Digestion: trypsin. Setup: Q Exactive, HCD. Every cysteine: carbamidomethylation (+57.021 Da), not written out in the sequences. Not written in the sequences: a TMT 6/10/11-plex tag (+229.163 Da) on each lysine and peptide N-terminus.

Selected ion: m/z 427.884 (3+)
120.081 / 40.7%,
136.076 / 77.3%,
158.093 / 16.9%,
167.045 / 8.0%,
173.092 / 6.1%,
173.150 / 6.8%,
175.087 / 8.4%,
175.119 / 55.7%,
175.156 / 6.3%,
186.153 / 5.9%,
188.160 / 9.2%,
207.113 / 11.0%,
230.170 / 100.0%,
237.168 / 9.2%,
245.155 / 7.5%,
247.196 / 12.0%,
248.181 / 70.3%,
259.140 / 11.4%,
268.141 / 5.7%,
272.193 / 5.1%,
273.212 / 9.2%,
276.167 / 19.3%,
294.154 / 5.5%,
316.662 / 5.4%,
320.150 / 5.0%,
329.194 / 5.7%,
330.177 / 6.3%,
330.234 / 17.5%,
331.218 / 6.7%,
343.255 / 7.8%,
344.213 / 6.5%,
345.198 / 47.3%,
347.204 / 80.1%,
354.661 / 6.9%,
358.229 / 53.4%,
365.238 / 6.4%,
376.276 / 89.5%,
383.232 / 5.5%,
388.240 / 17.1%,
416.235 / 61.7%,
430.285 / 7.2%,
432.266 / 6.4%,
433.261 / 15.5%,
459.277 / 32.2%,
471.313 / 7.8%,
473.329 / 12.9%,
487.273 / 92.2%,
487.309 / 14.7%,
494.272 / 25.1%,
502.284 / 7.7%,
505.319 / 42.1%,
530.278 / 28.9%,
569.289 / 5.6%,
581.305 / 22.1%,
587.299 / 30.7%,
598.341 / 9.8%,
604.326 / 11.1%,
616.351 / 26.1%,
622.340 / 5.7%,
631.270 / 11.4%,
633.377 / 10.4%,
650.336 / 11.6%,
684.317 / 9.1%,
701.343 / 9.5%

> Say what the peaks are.
120.081 F immonium
158.093 y1-NH3
175.119 y1
230.170 whole tag
259.140 y2-NH3
276.167 y2
329.194 y3-H2O
330.177 y3-NH3
345.198 b1
347.204 y3
388.240 a2
416.235 b2
494.272 y4
502.284 a3
530.278 b3
569.289 b4-H2O
581.305 y5
587.299 b4
684.317 b5-NH3
701.343 b5

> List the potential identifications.
DANGNSFATR
Probability correct: 99%

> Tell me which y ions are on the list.
y1, y2, y3, y4 and y5.

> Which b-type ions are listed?
b1, b2, b3, b4 and b5.

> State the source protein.
Small ribosomal subunit protein eS4, X isoform (RPS4X, P62701), residues 212 to 221 (other genes whose proteins hold it: 2).

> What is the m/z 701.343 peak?
Identity of m/z 701.343: b5 - the first 5 residues (DANGN), charge 1+.